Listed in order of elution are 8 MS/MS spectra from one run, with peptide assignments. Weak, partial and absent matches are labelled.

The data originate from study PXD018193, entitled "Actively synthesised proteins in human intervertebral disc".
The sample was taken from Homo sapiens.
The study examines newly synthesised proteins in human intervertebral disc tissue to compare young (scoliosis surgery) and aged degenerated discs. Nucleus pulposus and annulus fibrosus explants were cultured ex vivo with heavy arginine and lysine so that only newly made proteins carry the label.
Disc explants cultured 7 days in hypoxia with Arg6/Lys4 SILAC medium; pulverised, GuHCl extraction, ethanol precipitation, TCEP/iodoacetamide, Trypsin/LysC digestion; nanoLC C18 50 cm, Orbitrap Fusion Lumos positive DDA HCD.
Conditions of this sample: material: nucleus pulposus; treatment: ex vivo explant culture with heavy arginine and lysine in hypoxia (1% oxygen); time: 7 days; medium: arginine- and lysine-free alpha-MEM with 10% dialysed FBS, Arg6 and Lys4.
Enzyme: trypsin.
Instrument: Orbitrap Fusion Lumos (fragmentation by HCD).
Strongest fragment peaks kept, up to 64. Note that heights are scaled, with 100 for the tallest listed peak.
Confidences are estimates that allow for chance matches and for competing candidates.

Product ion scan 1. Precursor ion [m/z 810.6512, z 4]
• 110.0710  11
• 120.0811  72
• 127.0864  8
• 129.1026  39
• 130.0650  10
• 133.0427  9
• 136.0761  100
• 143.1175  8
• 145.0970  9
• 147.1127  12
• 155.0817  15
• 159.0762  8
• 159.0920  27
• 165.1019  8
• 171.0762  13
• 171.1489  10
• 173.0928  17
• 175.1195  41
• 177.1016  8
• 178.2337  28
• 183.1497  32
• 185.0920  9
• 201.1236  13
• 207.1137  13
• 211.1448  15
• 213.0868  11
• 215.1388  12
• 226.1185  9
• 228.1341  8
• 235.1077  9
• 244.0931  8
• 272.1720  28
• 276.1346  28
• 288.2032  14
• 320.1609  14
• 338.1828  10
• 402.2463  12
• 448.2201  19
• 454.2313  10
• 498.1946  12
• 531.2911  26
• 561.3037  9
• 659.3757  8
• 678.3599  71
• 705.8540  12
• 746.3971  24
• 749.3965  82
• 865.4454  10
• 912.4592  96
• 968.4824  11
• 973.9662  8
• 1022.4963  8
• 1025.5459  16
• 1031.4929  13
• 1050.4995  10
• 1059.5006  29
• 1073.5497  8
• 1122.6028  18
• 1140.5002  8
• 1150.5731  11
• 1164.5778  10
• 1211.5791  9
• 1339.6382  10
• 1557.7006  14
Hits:
1. TAFQISMAKPRPNSAEESN[Deamidated]GPIYAFENLR 0.55
2. TAFQISMAKPRPN[Deamidated]SAEESNGPIYAFENLR 0.15
Same sequence; the site is what is uncertain.
Ions assigned (top candidate): {"175.1195": "y1", "288.2032": "y2", "402.2463": "y3", "531.2911": "y4", "678.3599": "y5", "749.3965": "y6", "912.4592": "y7", "1025.5459": "y8", "1122.6028": "y9", "173.0928": "b2", "320.1609": "b3", "448.2201": "b4", "561.3037": "b5", "865.4454": "b16²⁺", "1059.5006": "b20²⁺", "1164.5778": "b22²⁺", "1022.4963": "b28³⁺", "155.0817": "b2-H2O", "1050.4995": "b20-H2O²⁺", "145.0970": "a2", "159.0762": "SA internal", "183.1497": "PI-CO internal", "201.1236": "IS internal", "207.1137": "YA-CO internal", "211.1448": "PI internal", "228.1341": "NL internal", "235.1077": "YA internal", "244.0931": "EN internal", "276.1346": "FQ internal", "120.0811": "imm(F)", "136.0761": "imm(Y)"}

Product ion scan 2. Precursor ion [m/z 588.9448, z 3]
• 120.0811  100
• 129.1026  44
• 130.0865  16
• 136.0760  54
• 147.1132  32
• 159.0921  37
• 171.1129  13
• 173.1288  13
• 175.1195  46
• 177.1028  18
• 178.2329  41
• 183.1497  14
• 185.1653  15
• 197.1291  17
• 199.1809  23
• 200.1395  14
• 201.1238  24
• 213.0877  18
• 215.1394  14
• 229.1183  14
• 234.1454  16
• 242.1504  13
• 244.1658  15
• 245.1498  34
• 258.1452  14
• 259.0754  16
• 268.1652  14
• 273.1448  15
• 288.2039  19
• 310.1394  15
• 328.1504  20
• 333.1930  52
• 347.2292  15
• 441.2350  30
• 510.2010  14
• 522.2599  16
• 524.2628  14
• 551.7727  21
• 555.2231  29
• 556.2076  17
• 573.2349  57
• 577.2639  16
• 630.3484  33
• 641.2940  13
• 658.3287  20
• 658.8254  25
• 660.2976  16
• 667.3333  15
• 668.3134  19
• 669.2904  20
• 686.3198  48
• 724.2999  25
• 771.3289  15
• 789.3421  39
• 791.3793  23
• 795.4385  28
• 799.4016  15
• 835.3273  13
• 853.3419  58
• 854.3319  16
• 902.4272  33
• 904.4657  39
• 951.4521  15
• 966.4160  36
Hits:
1. [Carbamidomethyl]-MGPTELLIEM[Oxidation]EDWK 0.50
2. M[Carbamidomethyl]GPTELLIEM[Oxidation]EDWK 0.10
3. MGPTE[Carbamidomethyl]LLIEM[Oxidation]EDWK 0.05
Same sequence; the site is what is uncertain.
Ions assigned (top candidate): {"147.1132": "y1", "333.1930": "y2", "577.2639": "y4", "724.2999": "y5", "853.3419": "y6", "573.2349": "b5", "686.3198": "b6", "799.4016": "b7", "129.1026": "y1-H2O", "130.0865": "y1-NH3", "660.2976": "y5-CH4SO", "789.3421": "y6-CH4SO", "835.3273": "y6-H2O", "902.4272": "y7-CH4SO", "555.2231": "b5-H2O", "668.3134": "b6-H2O", "658.3287": "a6", "310.1394": "PTE-H2O internal", "328.1504": "PTE internal", "441.2350": "PTEL internal", "159.0921": "imm(W)"}

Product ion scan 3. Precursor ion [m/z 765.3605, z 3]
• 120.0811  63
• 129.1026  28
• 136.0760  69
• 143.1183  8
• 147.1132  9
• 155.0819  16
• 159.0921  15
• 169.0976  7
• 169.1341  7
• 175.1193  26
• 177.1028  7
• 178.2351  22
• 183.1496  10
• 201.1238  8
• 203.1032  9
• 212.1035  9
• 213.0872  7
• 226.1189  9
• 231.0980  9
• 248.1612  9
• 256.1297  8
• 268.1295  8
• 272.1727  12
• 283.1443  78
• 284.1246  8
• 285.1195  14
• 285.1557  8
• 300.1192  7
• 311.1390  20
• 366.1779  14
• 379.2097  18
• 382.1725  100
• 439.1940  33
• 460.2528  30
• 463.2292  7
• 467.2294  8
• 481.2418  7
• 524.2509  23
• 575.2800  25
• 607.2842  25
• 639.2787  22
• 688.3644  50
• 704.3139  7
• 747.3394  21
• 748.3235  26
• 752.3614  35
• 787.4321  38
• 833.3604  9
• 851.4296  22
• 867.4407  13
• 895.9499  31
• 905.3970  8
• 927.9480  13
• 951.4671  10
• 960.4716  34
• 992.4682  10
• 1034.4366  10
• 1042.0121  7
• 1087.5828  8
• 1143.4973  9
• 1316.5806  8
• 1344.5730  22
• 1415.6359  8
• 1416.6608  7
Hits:
1. FYEGPELVADSNVVLDTTM[Oxidation]R with a sodium ion in place of a proton (+21.982 Da); the site is not settled 0.90
From protein: Cartilage oligomeric matrix protein (COMP, P49747)
Ions assigned: {"175.1193": "y1", "212.1035": "y3²⁺", "524.2509": "y4", "639.2787": "y5", "752.3614": "y6", "851.4296": "y7", "927.9480": "y17²⁺", "992.4682": "y18²⁺", "311.1390": "b2", "1143.4973": "b10", "1344.5730": "b12", "460.2528": "y4-CH4SO", "575.2800": "y5-CH4SO", "688.3644": "y6-CH4SO", "787.4321": "y7-CH4SO", "895.9499": "y17-CH4SO²⁺", "960.4716": "y18-CH4SO²⁺", "283.1443": "a2", "1316.5806": "a12", "284.1246": "EGP internal", "120.0811": "imm(F)", "136.0760": "imm(Y)"}

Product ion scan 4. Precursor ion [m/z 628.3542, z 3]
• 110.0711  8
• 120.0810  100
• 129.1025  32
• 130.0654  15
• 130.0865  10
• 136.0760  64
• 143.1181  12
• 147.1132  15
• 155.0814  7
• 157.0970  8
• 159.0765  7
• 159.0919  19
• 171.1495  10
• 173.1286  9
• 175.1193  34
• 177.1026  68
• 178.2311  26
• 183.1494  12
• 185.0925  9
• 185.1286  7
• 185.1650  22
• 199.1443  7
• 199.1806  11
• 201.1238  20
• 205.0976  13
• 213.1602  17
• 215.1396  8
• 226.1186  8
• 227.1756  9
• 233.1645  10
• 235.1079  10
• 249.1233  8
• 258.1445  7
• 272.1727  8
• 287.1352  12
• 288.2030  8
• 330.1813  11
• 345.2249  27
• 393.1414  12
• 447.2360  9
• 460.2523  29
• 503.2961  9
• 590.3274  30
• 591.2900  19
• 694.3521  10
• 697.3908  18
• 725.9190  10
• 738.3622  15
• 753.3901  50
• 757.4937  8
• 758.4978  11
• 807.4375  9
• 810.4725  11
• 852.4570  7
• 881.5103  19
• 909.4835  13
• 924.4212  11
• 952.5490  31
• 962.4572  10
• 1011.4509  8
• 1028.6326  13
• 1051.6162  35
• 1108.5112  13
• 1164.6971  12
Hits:
1. GFGGLTGQIVAALSTAKYK via the M+1 peak 0.99
Calculated monoisotopic mass: 1881.0360 Da
From protein: Proteoglycan 4 (PRG4, Q92954)
Ions assigned: {"147.1132": "y1", "697.3908": "y6", "810.4725": "y7", "881.5103": "y8", "952.5490": "y9", "1051.6162": "y10", "1164.6971": "y11", "725.9190": "y14²⁺", "205.0976": "b2", "129.1025": "y1-H2O", "130.0865": "y1-NH3", "177.1026": "a2", "287.1352": "TGQ internal", "120.0810": "imm(F)", "136.0760": "imm(Y)"}

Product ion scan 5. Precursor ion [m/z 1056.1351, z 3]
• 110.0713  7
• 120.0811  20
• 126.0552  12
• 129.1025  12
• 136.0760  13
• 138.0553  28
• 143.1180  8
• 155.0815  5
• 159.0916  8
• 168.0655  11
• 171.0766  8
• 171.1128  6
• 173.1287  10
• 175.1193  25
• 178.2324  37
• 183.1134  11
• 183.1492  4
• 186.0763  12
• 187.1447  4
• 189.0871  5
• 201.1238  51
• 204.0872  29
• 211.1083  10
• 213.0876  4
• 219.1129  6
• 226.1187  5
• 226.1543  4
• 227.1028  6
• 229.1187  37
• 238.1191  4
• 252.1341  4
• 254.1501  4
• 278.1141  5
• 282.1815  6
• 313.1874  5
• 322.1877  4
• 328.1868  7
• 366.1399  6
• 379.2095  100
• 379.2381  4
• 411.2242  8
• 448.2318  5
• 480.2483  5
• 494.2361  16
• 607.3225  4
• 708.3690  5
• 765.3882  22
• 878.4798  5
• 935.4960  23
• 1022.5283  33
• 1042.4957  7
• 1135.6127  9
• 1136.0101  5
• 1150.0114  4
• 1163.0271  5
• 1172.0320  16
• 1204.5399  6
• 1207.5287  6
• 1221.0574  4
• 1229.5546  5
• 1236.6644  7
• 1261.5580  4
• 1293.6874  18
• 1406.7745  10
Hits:
1. EVVTSEDGSDC[Carbamidomethyl]PEAM[Oxidation]DLGTLSGIGTLDGFR with a sodium ion in place of a proton (+21.982 Da); the site is not settled 0.60
2. EVVTSEDGSDC[Carbamidomethyl]P[Oxidation]EAMDLGTLSGIGTLDGFR, carrying a sodium ion in place of a proton (+21.982 Da) at an undetermined site 0.25
Same sequence; the site is what is uncertain.
From protein: Fibrinogen alpha chain (FGA, P02671)
Ions assigned (top candidate): {"175.1193": "y1", "322.1877": "y2", "379.2095": "y3", "494.2361": "y4", "607.3225": "y5", "708.3690": "y6", "765.3882": "y7", "878.4798": "y8", "935.4960": "y9", "1022.5283": "y10", "1135.6127": "y11", "1236.6644": "y12", "1293.6874": "y13", "1406.7745": "y14", "229.1187": "b2", "328.1868": "b3", "211.1083": "b2-H2O", "411.2242": "b4-H2O", "201.1238": "a2", "143.1180": "LG-CO internal", "171.0766": "TS-H2O internal", "171.1128": "LG internal", "189.0871": "TS internal", "227.1028": "PE internal", "120.0811": "imm(F)"}

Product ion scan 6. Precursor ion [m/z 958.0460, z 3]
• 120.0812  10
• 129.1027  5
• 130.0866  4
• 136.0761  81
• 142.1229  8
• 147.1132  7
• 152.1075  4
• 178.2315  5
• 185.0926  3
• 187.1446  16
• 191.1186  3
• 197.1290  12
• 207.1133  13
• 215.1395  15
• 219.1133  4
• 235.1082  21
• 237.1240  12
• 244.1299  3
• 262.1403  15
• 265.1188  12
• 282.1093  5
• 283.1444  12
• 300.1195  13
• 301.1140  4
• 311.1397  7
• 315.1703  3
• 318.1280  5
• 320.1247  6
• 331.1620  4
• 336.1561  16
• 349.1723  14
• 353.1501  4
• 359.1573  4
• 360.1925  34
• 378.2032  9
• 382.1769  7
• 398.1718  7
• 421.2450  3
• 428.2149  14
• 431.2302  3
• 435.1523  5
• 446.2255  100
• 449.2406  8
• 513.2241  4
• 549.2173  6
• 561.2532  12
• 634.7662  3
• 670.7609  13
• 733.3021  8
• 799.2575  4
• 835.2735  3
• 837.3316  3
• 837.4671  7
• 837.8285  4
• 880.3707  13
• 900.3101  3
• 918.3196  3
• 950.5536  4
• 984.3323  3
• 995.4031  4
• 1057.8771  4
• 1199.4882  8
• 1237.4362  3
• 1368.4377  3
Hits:
1. LTYAYFAGGDAGDAFDGFDFGDDPSDK with a calcium ion in place of two protons (+37.947 Da) (unlocalised) 0.40
Ions assigned: {"147.1132": "y1", "262.1403": "y2", "349.1723": "y3", "446.2255": "y4", "561.2532": "y5", "733.3021": "y7", "880.3707": "y8", "995.4031": "y9", "1199.4882": "y11", "215.1395": "b2", "378.2032": "b3", "449.2406": "b4", "129.1027": "y1-H2O", "130.0866": "y1-NH3", "244.1299": "y2-H2O", "331.1620": "y3-H2O", "428.2149": "y4-H2O", "197.1290": "b2-H2O", "360.1925": "b3-H2O", "431.2302": "b4-H2O", "187.1446": "a2", "421.2450": "a4", "185.0926": "PS internal", "191.1186": "FA-CO internal", "207.1133": "YA-CO internal", "219.1133": "FA internal", "235.1082": "YA internal", "237.1240": "TY-CO internal", "265.1188": "TY internal", "282.1093": "DPS-H2O internal", "283.1444": "YF-CO internal", "300.1195": "DPS internal", "311.1397": "YF internal", "320.1247": "FDG internal", "336.1561": "TYA internal", "382.1769": "AYF internal", "398.1718": "YAY internal", "435.1523": "DGFD internal", "120.0812": "imm(F)", "136.0761": "imm(Y)"}

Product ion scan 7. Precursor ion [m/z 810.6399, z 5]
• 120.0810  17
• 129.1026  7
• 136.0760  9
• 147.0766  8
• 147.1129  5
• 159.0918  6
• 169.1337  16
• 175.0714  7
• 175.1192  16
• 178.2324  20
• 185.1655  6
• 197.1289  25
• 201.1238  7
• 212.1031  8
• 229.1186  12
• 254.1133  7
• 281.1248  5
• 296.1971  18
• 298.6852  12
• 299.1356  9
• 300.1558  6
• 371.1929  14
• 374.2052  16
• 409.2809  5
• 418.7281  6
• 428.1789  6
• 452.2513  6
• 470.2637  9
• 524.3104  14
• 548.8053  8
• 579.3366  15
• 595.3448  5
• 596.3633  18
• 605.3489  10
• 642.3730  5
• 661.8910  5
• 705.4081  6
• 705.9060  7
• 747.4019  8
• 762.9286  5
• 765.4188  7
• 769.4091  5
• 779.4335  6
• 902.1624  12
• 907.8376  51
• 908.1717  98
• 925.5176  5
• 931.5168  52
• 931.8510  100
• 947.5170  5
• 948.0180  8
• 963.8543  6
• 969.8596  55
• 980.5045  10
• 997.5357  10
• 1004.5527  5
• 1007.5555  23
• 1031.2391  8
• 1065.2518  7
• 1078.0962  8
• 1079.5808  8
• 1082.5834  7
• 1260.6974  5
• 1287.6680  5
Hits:
1. SSPVVIDASTAIDAPSNLRFLATTPNSLLVSWQPPRAR via the M+1 peak 0.75
2. SSPVVIDASTAIDAPSNLRFLATTPN[Deamidated]SLLVSWQPPRAR 0.15
Deamidation and a 13C precursor both add about 1 Da.
From protein: Fibronectin (FN1, P02751)
Ions assigned (top candidate): {"175.1192": "y1", "596.3633": "y5", "298.6852": "y5²⁺", "997.5357": "y8", "548.8053": "y9²⁺", "605.3489": "y10²⁺", "661.8910": "y11²⁺", "705.4081": "y12²⁺", "947.5170": "y17²⁺", "907.8376": "y24³⁺", "931.5168": "y25³⁺", "969.8596": "y26³⁺", "1007.5555": "y27³⁺", "1031.2391": "y28³⁺", "175.0714": "b2", "371.1929": "b4", "470.2637": "b5", "769.4091": "b8", "579.3366": "y5-NH3", "980.5045": "y8-NH3", "1079.5808": "y9-NH3", "1260.6974": "y22-NH3²⁺", "254.1133": "b3-H2O", "452.2513": "b5-H2O", "147.0766": "a2", "169.1337": "PV-CO internal", "197.1289": "PV internal", "201.1238": "SL internal", "212.1031": "PN internal", "229.1186": "ID internal", "281.1248": "PSN-H2O internal", "296.1971": "PVV internal", "299.1356": "PSN internal", "300.1558": "IDA internal", "409.2809": "PVVI internal", "524.3104": "PVVID internal", "595.3448": "PVVIDA internal", "120.0810": "imm(F)", "159.0918": "imm(W)", "705.9060": "y12²⁺ M+1", "908.1717": "y24³⁺ M+1", "931.8510": "y25³⁺ M+1", "948.0180": "y17²⁺ M+1"}

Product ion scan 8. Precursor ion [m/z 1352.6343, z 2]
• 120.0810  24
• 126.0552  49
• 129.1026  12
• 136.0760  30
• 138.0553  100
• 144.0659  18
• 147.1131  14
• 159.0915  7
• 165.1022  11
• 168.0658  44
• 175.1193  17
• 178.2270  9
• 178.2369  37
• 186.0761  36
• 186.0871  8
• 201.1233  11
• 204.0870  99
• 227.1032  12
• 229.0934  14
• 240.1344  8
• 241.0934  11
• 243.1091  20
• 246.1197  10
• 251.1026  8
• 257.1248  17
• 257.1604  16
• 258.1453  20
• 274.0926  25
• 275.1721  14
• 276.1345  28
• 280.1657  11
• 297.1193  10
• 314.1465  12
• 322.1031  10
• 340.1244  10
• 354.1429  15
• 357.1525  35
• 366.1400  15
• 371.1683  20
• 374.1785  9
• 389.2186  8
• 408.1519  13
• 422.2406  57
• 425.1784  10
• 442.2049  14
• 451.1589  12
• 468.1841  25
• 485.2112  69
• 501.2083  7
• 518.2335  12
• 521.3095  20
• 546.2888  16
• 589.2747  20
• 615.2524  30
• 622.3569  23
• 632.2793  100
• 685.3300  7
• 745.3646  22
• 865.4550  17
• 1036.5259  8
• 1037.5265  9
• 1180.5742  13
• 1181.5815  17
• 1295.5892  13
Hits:
1. [Carbamyl]-ANQQFLVYC[Carbamidomethyl]EIDGSGNGWTVFQK 0.85
Calculated monoisotopic mass: 2703.2388 Da
Mass error: +5.7 ppm
From protein: Fibrinogen gamma chain (FGG, P02679)
Ions assigned: {"147.1131": "y1", "275.1721": "y2", "422.2406": "y3", "521.3095": "y4", "622.3569": "y5", "865.4550": "y7", "1036.5259": "y9", "1180.5742": "y11", "229.0934": "b2", "357.1525": "b3", "485.2112": "b4", "632.2793": "b5", "745.3646": "b6", "129.1026": "y1-H2O", "257.1604": "y2-H2O", "258.1453": "y2-NH3", "340.1244": "b3-NH3", "468.1841": "b4-NH3", "615.2524": "b5-NH3", "371.1683": "NQQ internal", "389.2186": "QFL internal", "518.2335": "NQQF internal", "120.0810": "imm(F)", "136.0760": "imm(Y)", "159.0915": "imm(W)", "1037.5265": "y9 M+1", "1181.5815": "y11 M+1"}